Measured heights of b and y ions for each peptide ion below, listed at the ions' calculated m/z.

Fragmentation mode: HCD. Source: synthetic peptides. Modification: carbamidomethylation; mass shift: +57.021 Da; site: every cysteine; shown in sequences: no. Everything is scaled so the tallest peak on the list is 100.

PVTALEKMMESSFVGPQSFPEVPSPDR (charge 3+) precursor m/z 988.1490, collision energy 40
    peak 175.119 69 (y1)
    peak 197.128 34 (b2)
    peak 298.176 37 (b3)
    peak 369.213 33 (b4)
    peak 370.221 6 (b7++)
    peak 387.199 17 (y3)
    peak 474.231 7 (y4)
    peak 482.297 38 (b5)
    peak 571.283 80 (y5)
    peak 611.340 14 (b6)
    peak 670.352 49 (y6)
    peak 739.435 7 (b7)
    peak 799.394 7 (y7)
    peak 870.475 11 (b8)
    peak 896.447 100 (y8)
    peak 1001.516 4 (b9)
    peak 1043.516 15 (y9)
    peak 1130.548 25 (y10)
    peak 1130.558 25 (b10)
    peak 1355.659 10 (y12)
    peak 1412.680 18 (y13)

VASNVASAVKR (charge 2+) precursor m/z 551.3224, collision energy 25
    peak 171.113 24 (b2)
    peak 175.119 10 (y1)
    peak 258.145 7 (b3)
    peak 303.214 4 (y2)
    peak 365.732 2 (y7++)
    peak 372.188 22 (b4)
    peak 402.282 5 (y3)
    peak 422.754 9 (y8++)
    peak 466.270 100 (y9++)
    peak 471.256 24 (b5)
    peak 473.319 7 (y4)
    peak 501.788 43 (y10++)
    peak 560.352 27 (y5)
    peak 629.325 2 (b7)
    peak 631.389 96 (y6)
    peak 700.362 1 (b8)
    peak 730.457 18 (y7)
    peak 799.431 2 (b9)
    peak 844.500 12 (y8)
    peak 927.526 1 (b10)
    peak 931.532 31 (y9)
    peak 1002.569 5 (y10)

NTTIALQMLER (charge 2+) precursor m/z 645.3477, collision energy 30
    peak 175.119 8 (y1)
    peak 216.098 38 (b2)
    peak 304.162 6 (y2)
    peak 317.146 7 (b3)
    peak 338.676 1 (y5++)
    peak 417.246 6 (y3)
    peak 430.230 3 (b4)
    peak 430.737 1 (y7++)
    peak 487.279 1 (y8++)
    peak 501.267 3 (b5)
    peak 537.802 1 (y9++)
    peak 548.286 13 (y4)
    peak 676.345 27 (y5)
    peak 742.409 1 (b7)
    peak 789.429 39 (y6)
    peak 860.466 100 (y7)
    peak 873.450 1 (b8)
    peak 973.550 43 (y8)
    peak 1074.598 39 (y9)
    peak 1175.645 1 (y10)

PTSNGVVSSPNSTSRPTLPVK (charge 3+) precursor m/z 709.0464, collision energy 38
    peak 147.113 87 (y1)
    peak 199.108 60 (b2)
    peak 246.181 21 (y2)
    peak 286.140 12 (b3)
    peak 343.234 100 (y3)
    peak 400.183 15 (b4)
    peak 456.318 8 (y4)
    peak 457.204 20 (b5)
    peak 556.273 23 (b6)
    peak 600.341 4 (y11++)
    peak 648.867 46 (y12++)
    peak 654.419 10 (y6)
    peak 692.383 14 (y13++)
    peak 735.899 17 (y14++)
    peak 742.373 5 (b8)
    peak 785.433 12 (y15++)
    peak 810.520 3 (y7)
    peak 834.968 2 (y16++)
    peak 835.411 3 (b17++)
    peak 863.478 3 (y17++)
    peak 891.953 2 (b18++)
    peak 897.552 10 (y8)
    peak 998.599 9 (y9)
    peak 1014.540 5 (y20++)
    peak 1085.631 14 (y10)
    peak 1199.674 21 (y11)
    peak 1296.727 57 (y12)
    peak 1383.759 15 (y13)
    peak 1470.791 31 (y14)
    peak 1569.859 14 (y15)

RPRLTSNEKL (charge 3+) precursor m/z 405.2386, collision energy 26
    peak 132.102 19 (y1)
    peak 205.635 1 (b3++)
    peak 254.161 1 (b2)
    peak 260.197 7 (y2)
    peak 312.701 1 (b5++)
    peak 389.239 1 (y3)
    peak 413.238 32 (b7++)
    peak 477.759 100 (b8++)
    peak 529.304 2 (y9++)
    peak 541.807 82 (b9++)
    peak 590.314 1 (y5)
    peak 825.469 1 (b7)

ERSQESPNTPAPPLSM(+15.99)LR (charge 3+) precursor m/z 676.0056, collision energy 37
    peak 175.119 7 (y1)
    peak 286.151 5 (b2)
    peak 288.203 3 (y2)
    peak 315.646 1 (b5++)
    peak 359.162 2 (b6++)
    peak 366.707 32 (y6++)
    peak 373.183 3 (b3)
    peak 407.688 3 (b7++)
    peak 415.234 100 (y7++)
    peak 435.238 1 (y3)
    peak 464.710 2 (b8++)
    peak 499.279 1 (y9++)
    peak 501.242 8 (b4)
    peak 515.233 9 (b9++)
    peak 522.270 11 (y4)
    peak 563.760 1 (b10++)
    peak 599.278 1 (b11++)
    peak 630.284 26 (b5)
    peak 635.354 10 (y5)
    peak 655.350 1 (y12++)
    peak 717.316 53 (b6)
    peak 732.407 39 (y6)
    peak 829.460 43 (y7)
    peak 928.412 28 (b8)
    peak 997.550 19 (y9)
    peak 1029.460 13 (b9)
    peak 1098.598 1 (y10)
    peak 1126.512 1 (b10)
    peak 1197.549 9 (b11)
    peak 1212.641 1 (y11)

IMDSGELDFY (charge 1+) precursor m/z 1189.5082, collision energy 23
    peak 245.132 1 (b2)
    peak 329.150 3 (y2)
    peak 360.159 3 (b3)
    peak 444.177 2 (y3)
    peak 447.191 4 (b4)
    peak 504.212 3 (b5)
    peak 557.261 6 (y4)
    peak 633.255 53 (b6)
    peak 686.303 4 (y5)
    peak 743.325 7 (y6)
    peak 746.339 53 (b7)
    peak 830.357 10 (y7)
    peak 861.366 97 (b8)
    peak 945.384 12 (y8)
    peak 1008.434 100 (b9)
    peak 1076.424 4 (y9)

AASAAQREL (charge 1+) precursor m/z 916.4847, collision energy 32
    peak 143.081 9 (b2)
    peak 230.114 34 (b3)
    peak 301.151 50 (b4)
    peak 372.188 67 (b5)
    peak 417.246 26 (y3)
    peak 500.246 35 (b6)
    peak 545.304 20 (y4)
    peak 616.341 18 (y5)
    peak 656.347 100 (b7)
    peak 687.378 14 (y6)
    peak 785.390 75 (b8)

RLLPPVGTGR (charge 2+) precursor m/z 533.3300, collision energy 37
    peak 175.119 34 (y1)
    peak 232.140 4 (y2)
    peak 270.192 12 (b2)
    peak 289.195 7 (b5++)
    peak 293.669 8 (y6++)
    peak 333.188 3 (y3)
    peak 338.729 1 (b6++)
    peak 342.195 35 (y7++)
    peak 383.277 53 (b3)
    peak 390.210 8 (y4)
    peak 480.329 8 (b4)
    peak 489.278 5 (y5)
    peak 577.382 2 (b5)
    peak 586.331 27 (y6)
    peak 676.450 19 (b6)
    peak 683.383 100 (y7)
    peak 733.472 18 (b7)
    peak 796.468 36 (y8)
    peak 834.520 5 (b8)
    peak 891.541 10 (b9)
    peak 909.552 51 (y9)

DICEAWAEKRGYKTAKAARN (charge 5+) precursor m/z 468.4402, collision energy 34
    peak 133.061 56 (y1)
    peak 216.122 2 (y4++)
    peak 229.118 26 (b2)
    peak 280.169 15 (y5++)
    peak 289.162 3 (y2)
    peak 315.688 12 (y6++)
    peak 360.199 25 (y3)
    peak 366.212 20 (y7++)
    peak 389.149 5 (b3)
    peak 412.570 2 (y11+++)
    peak 431.236 93 (y4)
    peak 455.269 40 (y12+++)
    peak 498.283 26 (y13+++)
    peak 518.192 3 (b4)
    peak 521.962 98 (y14+++)
    peak 540.301 12 (y10++)
    peak 559.331 31 (y5)
    peak 583.988 84 (y15+++)
    peak 607.667 100 (y16+++)
    peak 630.368 22 (y6)
    peak 650.682 23 (y17+++)
    peak 682.399 14 (y12++)
    peak 731.416 17 (y7)
    peak 746.921 11 (y13++)
    peak 782.439 36 (y14++)
    peak 875.479 4 (y15++)

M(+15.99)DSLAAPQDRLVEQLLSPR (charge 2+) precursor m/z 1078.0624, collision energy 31
    peak 175.119 6 (y1)
    peak 272.172 5 (y2)
    peak 359.204 5 (y3)
    peak 534.223 4 (b5)
    peak 605.260 3 (b6)
    peak 605.867 40 (y10++)
    peak 713.430 9 (y6)
    peak 775.936 6 (y13++)
    peak 811.455 7 (y14++)
    peak 842.473 3 (y7)
    peak 846.973 3 (y15++)
    peak 947.031 100 (y17++)
    peak 1004.545 8 (y18++)
    peak 1054.625 3 (y9)
    peak 1210.727 2 (y10)
    peak 1442.694 3 (b13)
    peak 1550.865 3 (y13)

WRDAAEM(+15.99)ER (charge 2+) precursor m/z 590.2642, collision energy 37
    peak 175.119 100 (y1)
    peak 304.162 18 (y2)
    peak 343.188 29 (b2)
    peak 365.169 3 (b6++)
    peak 451.197 6 (y3)
    peak 458.215 32 (b3)
    peak 497.225 5 (y8++)
    peak 529.252 23 (b4)
    peak 580.240 3 (y4)
    peak 600.289 26 (b5)
    peak 651.277 5 (y5)
    peak 722.314 10 (y6)
    peak 729.331 77 (b6)
    peak 837.341 18 (y7)
    peak 876.367 4 (b7)
    peak 1005.409 5 (b8)